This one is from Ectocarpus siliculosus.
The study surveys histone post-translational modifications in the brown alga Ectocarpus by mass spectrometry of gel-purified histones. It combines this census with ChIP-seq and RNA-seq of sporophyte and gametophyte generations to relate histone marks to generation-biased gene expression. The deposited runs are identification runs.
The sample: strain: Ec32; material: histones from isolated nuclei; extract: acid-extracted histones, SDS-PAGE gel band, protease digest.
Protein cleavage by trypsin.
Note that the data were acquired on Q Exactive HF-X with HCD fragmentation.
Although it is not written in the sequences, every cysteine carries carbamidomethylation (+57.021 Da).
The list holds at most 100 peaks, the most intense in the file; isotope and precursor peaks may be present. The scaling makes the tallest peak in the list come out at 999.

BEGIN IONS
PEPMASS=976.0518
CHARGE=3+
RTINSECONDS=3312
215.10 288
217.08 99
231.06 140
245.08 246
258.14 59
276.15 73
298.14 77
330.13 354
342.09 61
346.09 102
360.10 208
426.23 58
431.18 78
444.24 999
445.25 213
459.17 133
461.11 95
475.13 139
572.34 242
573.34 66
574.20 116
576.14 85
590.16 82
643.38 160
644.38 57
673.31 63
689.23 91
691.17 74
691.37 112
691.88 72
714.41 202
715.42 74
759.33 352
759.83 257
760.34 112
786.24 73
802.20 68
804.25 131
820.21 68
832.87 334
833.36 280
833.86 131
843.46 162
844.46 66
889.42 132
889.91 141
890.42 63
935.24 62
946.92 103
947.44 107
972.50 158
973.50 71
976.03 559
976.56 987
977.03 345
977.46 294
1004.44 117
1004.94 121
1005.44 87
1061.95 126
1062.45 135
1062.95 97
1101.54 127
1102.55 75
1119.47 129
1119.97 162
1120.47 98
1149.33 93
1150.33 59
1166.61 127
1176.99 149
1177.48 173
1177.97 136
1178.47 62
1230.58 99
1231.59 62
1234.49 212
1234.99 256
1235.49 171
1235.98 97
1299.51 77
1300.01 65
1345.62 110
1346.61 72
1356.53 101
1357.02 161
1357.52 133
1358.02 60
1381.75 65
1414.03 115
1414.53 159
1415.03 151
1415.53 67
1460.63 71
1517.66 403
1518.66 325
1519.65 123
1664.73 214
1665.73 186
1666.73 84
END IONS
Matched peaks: {"444.24": "y4", "1517.66": "y14", "330.13": "b3", "759.33": "y14 2+", "832.87": "y15 2+", "1518.66": "y14 iso1", "215.10": "b2", "833.36": "y15 2+ iso1", "759.83": "y14 2+ iso1", "1234.99": "y22 2+ iso1", "245.08": "int. DE", "572.34": "y5", "1664.73": "y15", "445.25": "y4 iso1", "1234.49": "y22 2+", "360.10": "int. DDE", "714.41": "y7", "1665.73": "y15 iso1", "1177.48": "y21 2+ iso1", "1235.49": "y22 2+ iso2", "843.46": "y8", "1119.97": "y20 2+ iso1", "1357.02": "y24 2+ iso1", "643.38": "y6", "1414.53": "y25 2+ iso1", "972.50": "y9", "1415.03": "y25 2+ iso2", "1176.99": "y21 2+", "889.91": "y16 2+ iso1", "231.06": "int. DD", "475.13": "int. DDED", "1177.97": "y21 2+ iso2", "1062.45": "y19 2+ iso1", "459.17": "b4", "1357.52": "y24 2+ iso2", "889.42": "y16 2+", "804.25": "b7", "833.86": "y15 2+ iso2", "1119.47": "y20 2+", "1101.54": "y10", "1061.95": "y19 2+", "1519.65": "y14 iso2", "1004.94": "y18 2+ iso1", "1004.44": "y18 2+", "574.20": "b5", "1414.03": "y25 2+", "760.34": "y14 2+ iso2", "1345.62": "y12", "946.92": "y17 2+", "346.09": "int. DDD", "1356.53": "y24 2+", "1230.58": "y11", "217.08": "int. DE-CO", "1120.47": "y20 2+ iso2", "1062.95": "y19 2+ iso2", "1235.98": "y22 2+ iso3", "461.11": "int. DDDD", "1149.33": "b10", "689.23": "b6", "1005.44": "y18 2+ iso2", "1666.73": "y15 iso2", "431.18": "a4", "298.14": "int. PAE", "1102.55": "y10 iso1", "715.42": "y7 iso1", "276.15": "y2", "786.24": "b7-H2O", "1346.61": "y12 iso1", "973.50": "y9 iso1", "1460.63": "y13", "1415.53": "y25 2+ iso3", "844.46": "y8 iso1", "573.34": "y5 iso1", "673.31": "y12 2+", "890.42": "y16 2+ iso2", "1178.47": "y21 2+ iso3", "1231.59": "y11 iso1", "342.09": "int. DDE-H2O", "1358.02": "y24 2+ iso3", "258.14": "y2-H2O", "1150.33": "b10 iso1", "426.23": "y4-H2O", "644.38": "y6 iso1"}
Suggested sequence: VDDEDDDDDDLFGDDEEEEAAKPAEK - secure, 99%
Theoretical neutral mass: 2925.1319 Da
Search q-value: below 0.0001
Protein match: Eukaryotic elongation factor-1 B beta (EEF1Bbeta, D8LPS7)
Location: 99-124
Species: Ectocarpus siliculosus
Stretches of unproven order: P23-A24, E25-K26